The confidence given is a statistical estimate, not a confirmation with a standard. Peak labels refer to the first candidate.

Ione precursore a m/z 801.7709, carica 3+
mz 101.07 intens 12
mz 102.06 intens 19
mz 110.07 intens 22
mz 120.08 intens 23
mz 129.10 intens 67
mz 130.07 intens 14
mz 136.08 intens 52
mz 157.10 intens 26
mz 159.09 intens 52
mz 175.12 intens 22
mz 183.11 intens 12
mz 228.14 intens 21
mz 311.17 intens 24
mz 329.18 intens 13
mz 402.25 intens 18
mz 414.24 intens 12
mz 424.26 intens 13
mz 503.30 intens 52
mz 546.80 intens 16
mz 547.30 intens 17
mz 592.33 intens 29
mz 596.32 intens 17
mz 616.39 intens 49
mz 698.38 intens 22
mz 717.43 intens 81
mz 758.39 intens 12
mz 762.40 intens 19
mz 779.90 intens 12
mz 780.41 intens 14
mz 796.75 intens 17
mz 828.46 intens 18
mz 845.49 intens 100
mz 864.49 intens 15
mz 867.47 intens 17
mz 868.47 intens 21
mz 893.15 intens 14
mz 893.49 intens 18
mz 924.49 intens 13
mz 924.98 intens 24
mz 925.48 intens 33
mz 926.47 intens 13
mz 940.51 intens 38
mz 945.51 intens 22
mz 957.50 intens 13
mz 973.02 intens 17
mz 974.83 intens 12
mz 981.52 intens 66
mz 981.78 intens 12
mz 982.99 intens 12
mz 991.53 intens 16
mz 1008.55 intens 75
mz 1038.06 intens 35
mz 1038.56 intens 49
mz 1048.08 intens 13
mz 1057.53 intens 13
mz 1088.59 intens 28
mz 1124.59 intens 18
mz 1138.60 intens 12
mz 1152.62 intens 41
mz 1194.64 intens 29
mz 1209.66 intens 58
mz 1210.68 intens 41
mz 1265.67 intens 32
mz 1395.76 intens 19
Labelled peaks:
175.12	y1 +R
402.25	y3 +LN
503.30	y4 +T
616.39	y5 +L
717.43	y6 +T
845.49	y7 +Q
1008.55	y8 +Y
1194.64	y9 +W
1265.67	y10 +A
867.47	y14^2+
924.98	y15^2+ +D
981.52	y16^2+ +I
1038.06	y17^2+ +I
1088.59	y18^2+ +T
1152.62	y20^2+ +GA
157.10	b2 +VG
228.14	b3 +A
329.18	b4 +T
1209.66	b12
1395.76	b13 +W
698.38	b13^2+
779.90	b14^2+ +Y
828.46	y7-17
414.24	y7-18^2+
991.53	y8-17
780.41	y13-18^2+
973.02	y16-17^2+
311.17	b4-18
424.26	b5-18
596.32	b12-18^2+
129.10	a2
101.07	immonium Q
136.08	immonium Y
159.09	immonium W
925.48	y15^2+ isotope
1038.56	y17^2+ isotope
Peptide candidates:
* VGATIIDRNPTAWYQTLTLNR [99%]
Mods: none; Chemical formula: C107H171N31O32; Calculated monoisotopic mass: 2402.2706 Da; Mass error: +8.4 ppm; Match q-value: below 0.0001; Organism: Acididesulfobacillus acetoxydans; Observed mass: 2402.291 Da

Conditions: This one is from Acididesulfobacillus acetoxydans. The digest was prepared with trypsin. Run on Orbitrap Exploris 480, fragmented with HCD.